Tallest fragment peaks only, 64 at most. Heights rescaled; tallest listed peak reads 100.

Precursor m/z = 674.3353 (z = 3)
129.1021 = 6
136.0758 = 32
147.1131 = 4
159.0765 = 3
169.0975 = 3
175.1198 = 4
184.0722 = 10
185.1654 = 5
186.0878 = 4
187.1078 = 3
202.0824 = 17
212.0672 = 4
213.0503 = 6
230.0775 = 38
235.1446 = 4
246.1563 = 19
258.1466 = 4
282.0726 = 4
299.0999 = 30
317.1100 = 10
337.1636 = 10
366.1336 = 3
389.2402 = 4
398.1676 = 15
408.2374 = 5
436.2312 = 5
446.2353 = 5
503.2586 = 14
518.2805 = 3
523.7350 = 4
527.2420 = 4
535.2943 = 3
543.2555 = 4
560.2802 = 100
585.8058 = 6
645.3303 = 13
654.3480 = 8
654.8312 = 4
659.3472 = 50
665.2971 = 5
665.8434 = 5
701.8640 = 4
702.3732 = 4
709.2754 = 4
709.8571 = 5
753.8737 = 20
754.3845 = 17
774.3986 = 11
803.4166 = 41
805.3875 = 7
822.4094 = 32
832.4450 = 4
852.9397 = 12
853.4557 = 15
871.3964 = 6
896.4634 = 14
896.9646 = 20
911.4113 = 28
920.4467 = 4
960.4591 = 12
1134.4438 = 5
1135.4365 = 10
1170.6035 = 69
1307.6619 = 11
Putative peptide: NDSVVAQHPIADQQEIEK (99%)
PTMs: none
Calculated monoisotopic mass: 2019.9861 Da
Precursor error: -1.0 ppm
Intensity explained: 46%
Bonds covered: 11 of 17
Order not shown by the fragments: N1-D2, A6-Q7, P9-I10, A11-D12, I16-E17
Fragment matches: 1170.6035 y10+, 803.4166 y14++, 230.0775 b2+, 299.0999 b3-H2O+, 896.9646 y16++ 13C, 753.8737 y13++, 202.0824 a2+, 398.1676 b4-H2O+, 896.4634 y16++, 645.3303 y11-H2O++, 960.4591 y8+, 1307.6619 y11+, 774.3986 y6+, 317.1100 b3+, 337.1636 AQH internal, 129.1021 y1-H2O+, 213.0503 b2-NH3+, 585.8058 y10++, 436.2312 VAQH internal, 709.8571 y12-NH3++, 147.1131 y1+, 258.1466 y2-H2O+, 212.0672 b2-H2O+, 389.2402 y3+, 187.1078 SV internal, 169.0975 SV-H2O internal, 518.2805 y4+

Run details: Proteins were cut into peptides with trypsin. Acquired on Q Exactive with HCD.